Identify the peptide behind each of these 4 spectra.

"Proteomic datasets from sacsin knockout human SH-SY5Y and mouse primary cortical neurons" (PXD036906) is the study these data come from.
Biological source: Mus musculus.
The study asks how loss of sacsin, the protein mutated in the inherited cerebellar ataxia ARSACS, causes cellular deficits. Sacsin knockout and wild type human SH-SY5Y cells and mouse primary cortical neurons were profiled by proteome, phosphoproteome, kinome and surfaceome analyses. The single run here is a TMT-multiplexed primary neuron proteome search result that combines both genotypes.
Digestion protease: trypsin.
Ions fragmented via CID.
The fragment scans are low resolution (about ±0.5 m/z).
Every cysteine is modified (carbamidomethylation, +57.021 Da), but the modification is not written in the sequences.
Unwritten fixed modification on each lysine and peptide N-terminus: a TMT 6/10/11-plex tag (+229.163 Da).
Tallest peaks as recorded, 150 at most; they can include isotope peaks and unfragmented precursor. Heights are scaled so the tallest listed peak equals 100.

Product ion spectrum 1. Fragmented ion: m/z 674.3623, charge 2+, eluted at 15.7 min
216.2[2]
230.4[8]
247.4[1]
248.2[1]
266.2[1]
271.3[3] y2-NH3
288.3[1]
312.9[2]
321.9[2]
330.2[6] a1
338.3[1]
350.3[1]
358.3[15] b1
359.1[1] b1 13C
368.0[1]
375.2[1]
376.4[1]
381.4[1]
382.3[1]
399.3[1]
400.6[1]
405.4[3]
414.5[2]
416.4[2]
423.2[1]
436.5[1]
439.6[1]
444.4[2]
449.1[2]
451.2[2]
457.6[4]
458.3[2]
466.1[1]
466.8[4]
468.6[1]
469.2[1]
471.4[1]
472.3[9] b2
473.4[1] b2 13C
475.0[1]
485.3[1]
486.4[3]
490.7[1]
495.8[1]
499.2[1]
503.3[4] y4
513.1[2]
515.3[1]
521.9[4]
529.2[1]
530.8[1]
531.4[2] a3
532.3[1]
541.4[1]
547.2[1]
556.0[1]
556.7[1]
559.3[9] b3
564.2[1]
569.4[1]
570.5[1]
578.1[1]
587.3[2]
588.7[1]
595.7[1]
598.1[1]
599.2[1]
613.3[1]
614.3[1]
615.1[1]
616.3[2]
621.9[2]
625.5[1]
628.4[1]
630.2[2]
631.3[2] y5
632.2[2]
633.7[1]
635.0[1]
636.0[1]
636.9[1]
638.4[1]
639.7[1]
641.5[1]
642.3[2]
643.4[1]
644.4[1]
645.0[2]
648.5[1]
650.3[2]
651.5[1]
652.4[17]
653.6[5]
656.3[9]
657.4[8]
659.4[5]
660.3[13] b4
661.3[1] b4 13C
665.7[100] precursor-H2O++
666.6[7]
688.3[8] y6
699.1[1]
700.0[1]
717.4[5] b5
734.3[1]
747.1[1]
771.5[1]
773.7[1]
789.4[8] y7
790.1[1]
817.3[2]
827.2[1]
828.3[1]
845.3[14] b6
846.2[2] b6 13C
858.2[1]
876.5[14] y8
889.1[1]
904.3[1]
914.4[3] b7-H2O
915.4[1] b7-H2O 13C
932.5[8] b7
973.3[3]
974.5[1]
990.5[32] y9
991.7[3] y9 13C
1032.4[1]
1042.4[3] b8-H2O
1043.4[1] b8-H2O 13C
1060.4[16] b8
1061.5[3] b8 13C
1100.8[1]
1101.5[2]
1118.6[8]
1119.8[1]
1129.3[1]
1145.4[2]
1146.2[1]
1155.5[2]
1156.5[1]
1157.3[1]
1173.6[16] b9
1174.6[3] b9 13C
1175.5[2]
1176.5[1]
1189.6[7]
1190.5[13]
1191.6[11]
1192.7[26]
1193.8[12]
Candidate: QNSTGQSQIR
Reliability: 99%
Modifications: only the fixed ones | Bonds covered: 9 of 9 | Order not fixed by the main ion series: none

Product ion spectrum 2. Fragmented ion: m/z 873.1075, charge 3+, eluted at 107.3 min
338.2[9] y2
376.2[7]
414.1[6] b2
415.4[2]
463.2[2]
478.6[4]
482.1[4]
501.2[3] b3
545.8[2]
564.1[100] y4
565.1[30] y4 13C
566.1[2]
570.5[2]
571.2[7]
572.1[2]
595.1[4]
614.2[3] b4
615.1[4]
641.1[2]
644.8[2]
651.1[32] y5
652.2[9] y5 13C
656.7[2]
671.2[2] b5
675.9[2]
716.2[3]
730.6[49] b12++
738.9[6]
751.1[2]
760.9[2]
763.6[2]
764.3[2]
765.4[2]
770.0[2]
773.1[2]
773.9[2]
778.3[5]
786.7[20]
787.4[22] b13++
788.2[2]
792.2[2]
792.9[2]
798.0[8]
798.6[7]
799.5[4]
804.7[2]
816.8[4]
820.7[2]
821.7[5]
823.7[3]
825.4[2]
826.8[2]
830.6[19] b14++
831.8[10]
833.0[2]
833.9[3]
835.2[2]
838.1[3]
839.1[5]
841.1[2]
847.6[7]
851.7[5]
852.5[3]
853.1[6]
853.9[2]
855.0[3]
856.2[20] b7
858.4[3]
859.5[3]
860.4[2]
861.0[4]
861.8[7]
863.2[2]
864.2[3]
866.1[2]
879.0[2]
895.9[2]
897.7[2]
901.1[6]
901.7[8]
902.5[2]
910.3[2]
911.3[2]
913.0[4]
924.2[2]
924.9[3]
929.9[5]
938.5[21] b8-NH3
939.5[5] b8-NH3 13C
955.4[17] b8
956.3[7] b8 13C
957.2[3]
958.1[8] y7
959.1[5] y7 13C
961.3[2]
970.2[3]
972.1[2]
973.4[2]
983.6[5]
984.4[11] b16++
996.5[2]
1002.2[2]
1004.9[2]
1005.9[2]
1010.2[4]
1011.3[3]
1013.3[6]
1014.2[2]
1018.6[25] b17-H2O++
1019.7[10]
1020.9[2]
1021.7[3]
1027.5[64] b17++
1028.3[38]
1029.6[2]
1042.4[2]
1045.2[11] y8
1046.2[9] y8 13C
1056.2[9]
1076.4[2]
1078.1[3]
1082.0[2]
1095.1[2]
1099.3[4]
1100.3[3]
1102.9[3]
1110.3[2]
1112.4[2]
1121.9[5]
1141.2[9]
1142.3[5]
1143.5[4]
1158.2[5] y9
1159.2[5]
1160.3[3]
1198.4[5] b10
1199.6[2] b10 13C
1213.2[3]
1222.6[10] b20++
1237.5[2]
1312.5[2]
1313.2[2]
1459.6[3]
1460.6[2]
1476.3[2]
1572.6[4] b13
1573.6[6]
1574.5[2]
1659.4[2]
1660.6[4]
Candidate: ALSLGGQVWGNFLSCFSPEYR
Reliability: 99%
Modifications: only the fixed ones | Bonds covered: 14 of 20 | Order not fixed by the main ion series: A1-L2, G6-Q7, W9-G10, N11-F12, C15-F16, P18-E19

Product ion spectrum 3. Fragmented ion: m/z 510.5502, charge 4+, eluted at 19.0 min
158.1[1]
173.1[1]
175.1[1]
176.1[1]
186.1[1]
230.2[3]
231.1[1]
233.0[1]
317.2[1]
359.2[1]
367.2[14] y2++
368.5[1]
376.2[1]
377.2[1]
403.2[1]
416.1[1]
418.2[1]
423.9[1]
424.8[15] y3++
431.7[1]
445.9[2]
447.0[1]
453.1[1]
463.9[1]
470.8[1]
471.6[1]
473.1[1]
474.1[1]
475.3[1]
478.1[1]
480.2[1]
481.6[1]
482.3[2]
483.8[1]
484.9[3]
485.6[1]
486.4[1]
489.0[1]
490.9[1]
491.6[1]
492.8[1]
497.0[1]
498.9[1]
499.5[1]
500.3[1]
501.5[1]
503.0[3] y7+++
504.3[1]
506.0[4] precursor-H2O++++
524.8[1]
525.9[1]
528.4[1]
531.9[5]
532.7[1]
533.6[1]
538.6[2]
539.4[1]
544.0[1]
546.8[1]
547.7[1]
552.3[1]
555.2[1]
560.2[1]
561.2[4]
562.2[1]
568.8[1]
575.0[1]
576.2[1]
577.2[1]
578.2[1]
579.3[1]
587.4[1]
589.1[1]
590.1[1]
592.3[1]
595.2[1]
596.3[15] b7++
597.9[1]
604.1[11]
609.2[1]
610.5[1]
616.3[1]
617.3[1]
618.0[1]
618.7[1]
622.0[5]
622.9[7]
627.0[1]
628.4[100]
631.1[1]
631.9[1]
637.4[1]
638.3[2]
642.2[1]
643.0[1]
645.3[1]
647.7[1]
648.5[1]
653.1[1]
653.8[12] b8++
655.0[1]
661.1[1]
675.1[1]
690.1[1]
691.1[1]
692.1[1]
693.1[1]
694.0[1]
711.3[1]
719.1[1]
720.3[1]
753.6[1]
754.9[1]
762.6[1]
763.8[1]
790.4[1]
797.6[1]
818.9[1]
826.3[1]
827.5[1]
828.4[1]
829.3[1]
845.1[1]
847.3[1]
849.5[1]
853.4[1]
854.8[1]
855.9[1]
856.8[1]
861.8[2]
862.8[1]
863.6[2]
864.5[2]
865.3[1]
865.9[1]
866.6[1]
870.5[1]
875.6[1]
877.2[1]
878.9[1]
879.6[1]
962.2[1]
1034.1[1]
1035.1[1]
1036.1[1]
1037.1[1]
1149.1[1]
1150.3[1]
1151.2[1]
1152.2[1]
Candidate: SESGKEDDKK
Reliability: 99%
Modifications: only the fixed ones | Bonds covered: 3 of 9 | Order not fixed by the main ion series: S1-S3, G4-D7

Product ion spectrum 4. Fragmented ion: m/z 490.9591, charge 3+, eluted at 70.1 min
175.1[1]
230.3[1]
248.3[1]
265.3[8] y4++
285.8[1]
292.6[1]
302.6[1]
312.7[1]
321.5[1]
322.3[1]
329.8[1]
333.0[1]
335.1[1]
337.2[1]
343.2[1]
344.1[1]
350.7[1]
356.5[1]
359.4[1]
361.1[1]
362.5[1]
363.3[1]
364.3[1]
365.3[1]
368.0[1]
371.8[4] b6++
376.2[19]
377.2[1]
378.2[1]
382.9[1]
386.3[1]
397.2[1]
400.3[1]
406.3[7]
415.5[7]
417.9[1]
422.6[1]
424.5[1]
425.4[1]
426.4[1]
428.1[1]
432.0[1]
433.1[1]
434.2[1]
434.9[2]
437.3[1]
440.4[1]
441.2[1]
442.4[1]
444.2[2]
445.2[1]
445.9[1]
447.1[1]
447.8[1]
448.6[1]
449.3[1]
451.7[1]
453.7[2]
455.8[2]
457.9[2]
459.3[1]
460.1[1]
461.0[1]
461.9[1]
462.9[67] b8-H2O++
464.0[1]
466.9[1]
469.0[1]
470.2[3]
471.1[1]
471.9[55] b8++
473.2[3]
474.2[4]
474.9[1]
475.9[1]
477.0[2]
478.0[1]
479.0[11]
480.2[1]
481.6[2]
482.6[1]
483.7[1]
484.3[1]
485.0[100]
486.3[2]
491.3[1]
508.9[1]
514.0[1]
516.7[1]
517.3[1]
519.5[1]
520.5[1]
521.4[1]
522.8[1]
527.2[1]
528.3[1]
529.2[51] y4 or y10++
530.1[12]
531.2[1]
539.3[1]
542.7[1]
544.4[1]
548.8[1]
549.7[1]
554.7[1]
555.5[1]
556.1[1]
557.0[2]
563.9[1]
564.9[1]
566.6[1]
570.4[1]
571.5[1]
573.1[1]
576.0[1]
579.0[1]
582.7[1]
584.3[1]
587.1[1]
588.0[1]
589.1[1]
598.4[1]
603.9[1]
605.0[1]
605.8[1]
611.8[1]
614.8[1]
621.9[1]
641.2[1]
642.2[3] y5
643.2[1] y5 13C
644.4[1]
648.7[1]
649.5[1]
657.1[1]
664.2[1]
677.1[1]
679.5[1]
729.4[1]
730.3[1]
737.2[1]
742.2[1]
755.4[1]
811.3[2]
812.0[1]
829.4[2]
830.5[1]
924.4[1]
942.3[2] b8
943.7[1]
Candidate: ALAVGTSIPAWR
Reliability: 99%
Modifications: only the fixed ones | Bonds covered: 3 of 11 | Order not fixed by the main ion series: A1-T6, P9-R12